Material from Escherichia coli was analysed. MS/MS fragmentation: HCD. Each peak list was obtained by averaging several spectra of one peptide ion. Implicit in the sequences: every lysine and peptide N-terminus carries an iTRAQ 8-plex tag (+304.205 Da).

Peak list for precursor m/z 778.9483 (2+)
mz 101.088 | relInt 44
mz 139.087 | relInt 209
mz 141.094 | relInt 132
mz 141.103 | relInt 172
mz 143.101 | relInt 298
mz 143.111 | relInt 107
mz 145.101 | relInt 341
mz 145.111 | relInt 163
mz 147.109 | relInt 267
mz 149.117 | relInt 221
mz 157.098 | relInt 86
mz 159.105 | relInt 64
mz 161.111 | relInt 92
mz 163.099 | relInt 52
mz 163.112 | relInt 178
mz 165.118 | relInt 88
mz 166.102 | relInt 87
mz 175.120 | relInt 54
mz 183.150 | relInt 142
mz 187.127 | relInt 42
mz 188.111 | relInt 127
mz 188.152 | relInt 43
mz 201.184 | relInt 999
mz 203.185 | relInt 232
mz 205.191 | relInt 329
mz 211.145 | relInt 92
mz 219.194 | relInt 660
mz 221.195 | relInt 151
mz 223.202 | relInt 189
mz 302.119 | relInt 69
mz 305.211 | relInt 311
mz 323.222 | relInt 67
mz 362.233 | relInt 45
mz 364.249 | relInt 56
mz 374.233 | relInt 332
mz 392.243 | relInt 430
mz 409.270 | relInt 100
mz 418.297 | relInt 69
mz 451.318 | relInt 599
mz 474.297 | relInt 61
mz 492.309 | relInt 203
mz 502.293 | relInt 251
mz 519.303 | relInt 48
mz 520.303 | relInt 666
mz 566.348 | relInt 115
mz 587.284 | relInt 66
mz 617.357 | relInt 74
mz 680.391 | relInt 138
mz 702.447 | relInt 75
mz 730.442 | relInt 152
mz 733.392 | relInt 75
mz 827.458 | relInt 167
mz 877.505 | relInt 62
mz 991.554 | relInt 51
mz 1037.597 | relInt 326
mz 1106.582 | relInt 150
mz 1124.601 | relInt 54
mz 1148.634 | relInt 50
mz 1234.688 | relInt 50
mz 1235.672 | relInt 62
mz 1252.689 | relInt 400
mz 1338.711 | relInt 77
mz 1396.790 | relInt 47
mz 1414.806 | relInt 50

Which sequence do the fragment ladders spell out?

The neutral mass calculated from the precursor m/z 778.9483 and charge 2+ is 1555.882 Da.

In the y series, reading runs from the C-terminus and begins at water plus a proton (19.018):
y1 451.318: +432.300 = K(+304.21)
y2 566.348: +115.030 = D
y3 680.391: +114.043 = N
y4 827.458: +147.067 = F
y6 1037.597: +210.139 = a gap that may be L/I + P (this step gives no order)
Delta mass, final y ion to intact peptide (MH+): 519.29 = a gap that may be N + T, or Q + S, after taking off the terminal +304.21 (this step gives no order)

With a proton (1.007) as the starting point, the b ladder from the N-terminus reads:
b1 392.243: +391.236 = S with the terminal +304.21
b2 520.303: +128.060 = Q
b3 617.357: +97.054 = P
b4 730.442: +113.085 = L/I
b5 877.505: +147.063 = F
b6 991.554: +114.049 = N
b7 1106.582: +115.028 = D
Gap from the last b ion to MH+ - H2O: 432.30 = K(+304.21)

It matches SQPIFNDK, which is 1555.882 Da by calculation. The mass differences alone cannot distinguish L from I.

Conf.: 0.99
Annotated peaks:
mz,ion
451.318,y1
566.348,y2
680.391,y3
827.458,y4
1037.597,y6
519.303,y6²⁺
392.243,b1
520.303,b2
617.357,b3
730.442,b4
877.505,b5
991.554,b6
1106.582,b7
1148.634,y7-NH3
502.293,b2-H2O
364.249,a1
492.309,a2
702.447,a4
587.284,internal-PIFND
305.211,intact tag